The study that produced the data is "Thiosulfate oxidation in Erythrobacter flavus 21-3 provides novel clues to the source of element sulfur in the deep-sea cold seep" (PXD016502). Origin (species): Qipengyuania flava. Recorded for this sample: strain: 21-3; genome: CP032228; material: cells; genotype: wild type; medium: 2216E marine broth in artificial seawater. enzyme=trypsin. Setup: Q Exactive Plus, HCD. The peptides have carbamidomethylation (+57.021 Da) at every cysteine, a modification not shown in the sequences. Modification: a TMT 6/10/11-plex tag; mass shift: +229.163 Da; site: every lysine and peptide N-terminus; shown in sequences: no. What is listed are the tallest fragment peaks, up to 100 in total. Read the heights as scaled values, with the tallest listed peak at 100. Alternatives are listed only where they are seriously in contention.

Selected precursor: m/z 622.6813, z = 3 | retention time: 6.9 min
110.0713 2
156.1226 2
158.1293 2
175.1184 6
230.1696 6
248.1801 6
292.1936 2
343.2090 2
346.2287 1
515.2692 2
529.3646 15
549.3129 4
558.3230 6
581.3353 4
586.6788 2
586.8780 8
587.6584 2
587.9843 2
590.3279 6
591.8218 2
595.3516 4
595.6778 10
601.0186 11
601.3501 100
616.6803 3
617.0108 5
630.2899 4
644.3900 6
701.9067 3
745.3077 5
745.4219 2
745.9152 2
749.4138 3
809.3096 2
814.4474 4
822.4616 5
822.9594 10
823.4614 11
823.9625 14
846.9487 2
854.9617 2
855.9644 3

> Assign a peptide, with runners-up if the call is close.
1. M[Oxidation]SDDDKKPAR (prob. 99%)

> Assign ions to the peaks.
[(175.1184, "y1"), (230.1696, "intact tag"), (343.2090, "y3"), (529.3646, "y5++"), (586.8780, "y6++"), (601.3501, "precursor-CH4SO+++"), (616.6803, "precursor-H2O+++"), (617.0108, "precursor-NH3+++"), (630.2899, "b4-CH4SO"), (644.3900, "y7++"), (701.9067, "y8++"), (745.4219, "y9++"), (809.3096, "b5")]

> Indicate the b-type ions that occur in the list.
b5.

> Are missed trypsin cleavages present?
n = 1; after K6.

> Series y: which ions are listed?
y1, y3, y5, y6, y7, y8 and y9.

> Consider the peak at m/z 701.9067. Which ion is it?
m/z 701.9067 corresponds to y8++, i.e. the last 8 residues (DDDKKPAR), charge 2+.